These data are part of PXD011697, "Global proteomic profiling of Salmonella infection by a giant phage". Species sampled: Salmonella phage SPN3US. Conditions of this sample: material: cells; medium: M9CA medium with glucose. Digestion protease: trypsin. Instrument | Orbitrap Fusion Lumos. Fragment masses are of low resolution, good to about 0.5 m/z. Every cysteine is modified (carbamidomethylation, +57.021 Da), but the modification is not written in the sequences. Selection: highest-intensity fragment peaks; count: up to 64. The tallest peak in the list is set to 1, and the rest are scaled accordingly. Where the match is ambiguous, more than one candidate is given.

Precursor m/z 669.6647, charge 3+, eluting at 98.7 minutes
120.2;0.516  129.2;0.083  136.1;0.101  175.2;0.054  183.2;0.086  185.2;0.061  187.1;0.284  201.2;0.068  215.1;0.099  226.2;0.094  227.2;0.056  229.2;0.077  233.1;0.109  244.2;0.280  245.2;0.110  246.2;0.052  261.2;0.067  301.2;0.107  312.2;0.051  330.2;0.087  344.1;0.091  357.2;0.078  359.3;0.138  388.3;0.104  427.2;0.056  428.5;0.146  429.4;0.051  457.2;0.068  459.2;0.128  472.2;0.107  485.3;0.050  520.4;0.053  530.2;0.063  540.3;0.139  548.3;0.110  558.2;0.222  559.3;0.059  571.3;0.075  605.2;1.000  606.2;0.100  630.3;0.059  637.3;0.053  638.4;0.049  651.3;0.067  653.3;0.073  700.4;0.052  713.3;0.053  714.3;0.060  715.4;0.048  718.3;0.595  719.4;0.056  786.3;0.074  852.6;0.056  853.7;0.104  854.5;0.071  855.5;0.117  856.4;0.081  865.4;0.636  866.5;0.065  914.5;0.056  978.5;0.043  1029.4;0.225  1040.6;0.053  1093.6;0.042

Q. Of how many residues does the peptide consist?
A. A total of 19 residues.

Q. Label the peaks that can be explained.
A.
  244.2 y2 +PK
  301.2 y3 +G
  388.3 y4 +S
  548.3 y5 +C
  605.2 y6 +G
  718.3 y7 +L
  865.4 y8 +F
  978.5 y9 +I
  1093.6 y10 +D
  215.1 b2 +TL
  330.2 b3 +D
  459.2 b4 +E
  558.2 b5 +V
  786.3 b7 +ID
  914.5 b9 +GA
  1029.4 b10 +D
  853.7 b16++
  129.2 y1-H2O
  226.2 y2-H2O
  700.4 y7-H2O
  312.2 b3-H2O
  540.3 b5-H2O
  653.3 b6-H2O
  187.1 a2
  120.2 F immonium
  559.3 b5 13C
  606.2 y6 13C
  719.4 y7 13C
  866.5 y8 13C

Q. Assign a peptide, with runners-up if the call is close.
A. TLDEVIDGADIFLGCSGPK (prob. 0.99)